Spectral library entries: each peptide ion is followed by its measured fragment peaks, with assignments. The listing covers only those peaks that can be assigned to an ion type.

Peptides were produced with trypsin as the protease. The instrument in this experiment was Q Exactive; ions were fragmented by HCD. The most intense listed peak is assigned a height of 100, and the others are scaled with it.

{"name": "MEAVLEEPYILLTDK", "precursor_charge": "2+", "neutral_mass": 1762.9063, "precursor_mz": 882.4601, "mz_values": [1503.824, 1432.800, 1333.725, 1220.641, 1202.630, 1091.598, 1073.591, 962.556, 944.538, 802.368, 702.437, 701.420, 673.325, 600.372, 589.355, 544.277, 516.289, 487.295, 476.271, 431.196, 413.240, 403.201, 374.207, 372.178, 363.187, 342.202, 332.127, 314.115, 300.155, 284.197, 282.145, 262.139, 261.121, 261.090, 243.134, 243.080, 233.095, 213.160, 201.087, 185.165, 171.113, 147.113, 143.118, 136.076, 130.086, 129.102], "intensity_values": [10, 10, 53, 48, 5, 29, 8, 54, 3, 3, 5, 2, 5, 3, 17, 6, 4, 5, 13, 24, 9, 27, 3, 4, 11, 2, 100, 2, 11, 4, 2, 3, 2, 57, 7, 2, 19, 4, 6, 3, 5, 5, 7, 4, 2, 4], "annotation": ["y13", "y12", "y11", "y10", "y10-H2O", "y9", "y9-H2O", "y8", "y8-H2O", "b7", "y6", "int PYILLT", "b6", "int PYILL", "y5", "b5", "a5", "int PYIL", "y4", "b4", "int EAVL", "a4", "int PYI", "int LEE", "y3", "int VLE", "b3", "b3-H2O", "int EAV", "int AVL", "int EAV-H2O", "y2", "int PY", "b2", "int LE", "b2-H2O", "a2", "int VL", "int EA", "int VL-CO", "int AV", "y1", "int AV-CO", "imm(Y)", "y1-NH3", "y1-H2O"]}
Conf.: almost certain, 99%